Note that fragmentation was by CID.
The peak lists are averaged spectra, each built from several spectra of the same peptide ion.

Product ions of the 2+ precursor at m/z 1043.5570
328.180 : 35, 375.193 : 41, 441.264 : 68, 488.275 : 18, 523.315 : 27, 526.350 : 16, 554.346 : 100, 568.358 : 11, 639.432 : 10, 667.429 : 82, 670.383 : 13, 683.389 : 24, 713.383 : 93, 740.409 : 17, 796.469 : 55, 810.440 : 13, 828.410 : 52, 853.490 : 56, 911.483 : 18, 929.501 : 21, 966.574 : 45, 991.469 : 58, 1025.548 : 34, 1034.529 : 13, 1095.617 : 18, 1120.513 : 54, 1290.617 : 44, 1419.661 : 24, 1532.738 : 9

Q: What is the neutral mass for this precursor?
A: Computed: 2085.099 Da. Method: (m/z − 1.00728) × 2.

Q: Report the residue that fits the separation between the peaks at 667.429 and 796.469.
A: Gap: 129.040 | Match: glutamate (E) | Residue mass: 129.043

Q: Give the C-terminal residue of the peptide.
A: Residue: lysine (K).

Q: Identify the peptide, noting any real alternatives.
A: {"DLVLLIEGIEYDPQINNK": "99%"}

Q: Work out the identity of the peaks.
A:
554.346  b5
713.383  y6
667.429  b6
441.264  b4
991.469  y8
853.490  b8
796.469  b7
1120.513  y9
828.410  y7
966.574  b9
1290.617  y11
375.193  y3
328.180  b3
1419.661  y12
488.275  y4
1095.617  b10
526.350  a5
1034.529  precursor-H2O++
639.432  a6
1532.738  y13

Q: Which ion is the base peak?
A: It is b5 at m/z 554.346: the first 5 residues (DLVLL), charge 1+.

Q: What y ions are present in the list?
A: y3, y4, y6, y7, y8, y9, y11, y12 and y13.